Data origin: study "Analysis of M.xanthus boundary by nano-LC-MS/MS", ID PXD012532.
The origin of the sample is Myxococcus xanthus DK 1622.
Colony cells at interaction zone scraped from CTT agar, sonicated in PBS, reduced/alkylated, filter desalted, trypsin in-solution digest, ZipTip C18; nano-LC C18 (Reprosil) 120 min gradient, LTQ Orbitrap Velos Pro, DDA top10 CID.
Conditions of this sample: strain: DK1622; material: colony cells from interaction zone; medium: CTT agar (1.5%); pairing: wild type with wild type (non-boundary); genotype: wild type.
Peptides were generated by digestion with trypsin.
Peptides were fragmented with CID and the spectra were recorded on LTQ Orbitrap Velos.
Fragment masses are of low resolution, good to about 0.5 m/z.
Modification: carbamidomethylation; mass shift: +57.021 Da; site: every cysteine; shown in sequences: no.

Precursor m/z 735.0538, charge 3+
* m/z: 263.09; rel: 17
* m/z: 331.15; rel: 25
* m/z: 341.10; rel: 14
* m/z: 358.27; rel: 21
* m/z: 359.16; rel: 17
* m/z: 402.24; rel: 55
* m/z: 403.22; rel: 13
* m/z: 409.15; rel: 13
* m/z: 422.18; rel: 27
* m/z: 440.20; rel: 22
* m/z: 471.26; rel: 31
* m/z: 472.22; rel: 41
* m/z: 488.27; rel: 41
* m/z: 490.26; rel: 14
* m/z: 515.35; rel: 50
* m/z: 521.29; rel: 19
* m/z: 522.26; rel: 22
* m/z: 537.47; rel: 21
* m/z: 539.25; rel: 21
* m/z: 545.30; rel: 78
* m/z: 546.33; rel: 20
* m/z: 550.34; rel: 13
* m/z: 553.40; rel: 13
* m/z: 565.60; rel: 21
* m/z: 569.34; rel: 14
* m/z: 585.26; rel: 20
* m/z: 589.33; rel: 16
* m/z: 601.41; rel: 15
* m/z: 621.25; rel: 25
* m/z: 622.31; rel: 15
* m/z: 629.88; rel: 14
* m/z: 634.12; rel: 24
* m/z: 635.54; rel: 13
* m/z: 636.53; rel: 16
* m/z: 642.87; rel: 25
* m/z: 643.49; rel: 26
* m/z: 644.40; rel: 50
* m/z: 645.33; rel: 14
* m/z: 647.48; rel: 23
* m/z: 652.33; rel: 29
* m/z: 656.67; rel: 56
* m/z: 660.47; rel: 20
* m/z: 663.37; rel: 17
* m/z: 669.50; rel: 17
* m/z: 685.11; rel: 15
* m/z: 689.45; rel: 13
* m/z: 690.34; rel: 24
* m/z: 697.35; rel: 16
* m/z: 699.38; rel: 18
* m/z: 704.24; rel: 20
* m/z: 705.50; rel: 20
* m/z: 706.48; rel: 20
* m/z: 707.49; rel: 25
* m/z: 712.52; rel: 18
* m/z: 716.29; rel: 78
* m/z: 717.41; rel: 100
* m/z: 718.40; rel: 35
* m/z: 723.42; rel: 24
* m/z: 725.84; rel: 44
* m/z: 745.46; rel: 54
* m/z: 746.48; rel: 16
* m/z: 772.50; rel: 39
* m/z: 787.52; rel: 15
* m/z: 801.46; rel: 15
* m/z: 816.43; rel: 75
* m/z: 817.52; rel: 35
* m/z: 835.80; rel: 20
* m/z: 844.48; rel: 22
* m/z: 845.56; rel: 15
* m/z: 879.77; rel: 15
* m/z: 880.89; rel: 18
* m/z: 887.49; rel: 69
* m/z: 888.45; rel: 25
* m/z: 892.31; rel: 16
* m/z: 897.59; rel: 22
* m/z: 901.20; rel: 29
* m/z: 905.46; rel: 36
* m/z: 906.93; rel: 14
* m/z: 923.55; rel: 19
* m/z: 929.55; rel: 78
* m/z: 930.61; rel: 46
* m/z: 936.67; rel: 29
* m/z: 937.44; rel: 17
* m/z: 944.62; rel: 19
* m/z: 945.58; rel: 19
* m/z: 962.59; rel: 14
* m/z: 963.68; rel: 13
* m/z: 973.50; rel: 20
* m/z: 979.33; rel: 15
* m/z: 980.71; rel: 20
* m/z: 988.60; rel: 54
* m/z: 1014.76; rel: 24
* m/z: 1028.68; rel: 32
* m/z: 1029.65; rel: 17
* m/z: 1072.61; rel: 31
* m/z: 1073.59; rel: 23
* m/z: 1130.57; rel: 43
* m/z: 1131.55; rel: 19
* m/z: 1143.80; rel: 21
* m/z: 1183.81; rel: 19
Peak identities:
331.15 y_3
402.24 y_4
515.35 y_5
643.49 y_6
772.50 y_7
887.49 y_8
537.47 y_9^2
1130.57 y_10
629.88 y_11^2
801.46 y_14^2
601.41 b_5
944.62 b_8
1072.61 b_9
716.29 b_12^2
844.48 b_14^2
901.20 b_15^2
936.67 b_16^2
1014.76 b_18^2
565.60 b_10^2 or y_10^2
403.22 y_4 13C
888.45 y_8 13C
1131.55 y_10 13C
Putative peptide: VKPIYETLQGWDEQIAGVR isolated at M+1
Assignment confidence: 85%
Other possibilities: anything else, probability 15%
Mods: none; Elemental formula: C100H156N26O30; Protein match: Adenylosuccinate synthetase (purA, Q1D936); Position in protein: 373-391; Observed mass: 2202.140 Da (M+1 peak)